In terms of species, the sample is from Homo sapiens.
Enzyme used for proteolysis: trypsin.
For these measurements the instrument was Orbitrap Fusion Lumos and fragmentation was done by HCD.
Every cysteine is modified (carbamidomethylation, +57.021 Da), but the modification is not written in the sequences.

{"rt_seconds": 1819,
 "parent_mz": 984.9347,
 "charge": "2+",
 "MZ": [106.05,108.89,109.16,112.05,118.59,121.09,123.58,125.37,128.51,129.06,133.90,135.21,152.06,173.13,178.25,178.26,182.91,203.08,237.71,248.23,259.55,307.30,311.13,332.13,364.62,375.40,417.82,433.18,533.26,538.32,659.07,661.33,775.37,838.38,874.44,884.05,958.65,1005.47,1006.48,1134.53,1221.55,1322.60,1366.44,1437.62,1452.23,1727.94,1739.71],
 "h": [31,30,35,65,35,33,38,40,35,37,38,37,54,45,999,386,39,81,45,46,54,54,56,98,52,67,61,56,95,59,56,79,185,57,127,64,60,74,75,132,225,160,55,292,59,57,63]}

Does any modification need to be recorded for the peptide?
No, nothing to report.

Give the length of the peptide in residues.
18 residues.

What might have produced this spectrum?
MAETVDTSEMVNGATEQR - almost certain, 99%

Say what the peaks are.
203.08 → b2
332.13 → b3
433.18 → b4
533.26 → y4
661.33 → y6
775.37 → y7
874.44 → y8
1005.47 → y9
1006.48 → y9 iso1
1134.53 → y10
1221.55 → y11
1322.60 → y12
1437.62 → y13

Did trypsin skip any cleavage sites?
There are none.

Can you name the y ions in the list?
y4, y6, y7, y8, y9, y10, y11, y12 and y13.

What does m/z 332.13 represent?
Identity of m/z 332.13: b3 - the first 3 residues (MAE), charge 1+.

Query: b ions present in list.
b2, b3 and b4.